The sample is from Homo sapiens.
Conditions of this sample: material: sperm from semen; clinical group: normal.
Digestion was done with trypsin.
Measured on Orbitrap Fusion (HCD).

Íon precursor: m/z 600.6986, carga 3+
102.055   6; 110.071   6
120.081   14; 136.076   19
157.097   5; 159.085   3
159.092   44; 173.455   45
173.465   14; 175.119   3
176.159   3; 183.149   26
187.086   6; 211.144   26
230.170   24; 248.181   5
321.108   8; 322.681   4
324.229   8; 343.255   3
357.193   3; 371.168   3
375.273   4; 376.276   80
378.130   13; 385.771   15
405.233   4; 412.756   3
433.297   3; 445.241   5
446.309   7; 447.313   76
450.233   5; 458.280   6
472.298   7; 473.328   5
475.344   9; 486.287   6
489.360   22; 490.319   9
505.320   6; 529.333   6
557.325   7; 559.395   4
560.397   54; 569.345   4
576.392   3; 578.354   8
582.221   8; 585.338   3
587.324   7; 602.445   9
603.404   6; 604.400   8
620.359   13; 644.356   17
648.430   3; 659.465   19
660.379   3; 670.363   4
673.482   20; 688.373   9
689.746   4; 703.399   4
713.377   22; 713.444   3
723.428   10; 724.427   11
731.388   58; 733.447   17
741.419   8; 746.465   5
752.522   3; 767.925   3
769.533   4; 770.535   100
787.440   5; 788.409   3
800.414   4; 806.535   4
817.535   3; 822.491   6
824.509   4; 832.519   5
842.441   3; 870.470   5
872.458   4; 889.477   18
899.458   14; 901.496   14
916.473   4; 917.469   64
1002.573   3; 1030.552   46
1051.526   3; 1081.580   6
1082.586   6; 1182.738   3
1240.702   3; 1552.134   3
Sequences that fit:
#1 (+229.16)-QQASSWLPLLAK(+229.16) (confidence 99%)
Elemental formula: C78[13C]8H140N18[15N]2O21
Species: Homo sapiens
Order taken from the database: Q1-Q2
Labelled peaks:
159.092	W immonium
183.149	internal LP-CO
211.144	internal LP
230.170	whole tag
324.229	internal LPL
376.276	y1
385.771	y5++
447.313	y2
486.287	b2
529.333	a3
557.325	b3
560.397	y3
644.356	b4
673.482	y4
703.399	a5
713.377	b5-H2O
731.388	b5
770.535	y5
889.477	a6
899.458	b6-H2O
917.469	b6
1030.552	b7
Looks chimeric with: (+229.16)-ELPPGVEELLNK(+229.16) [z=3] - b2 472.298, y2 490.319, b3 569.345, y3 603.404, b5 723.428, b6 822.491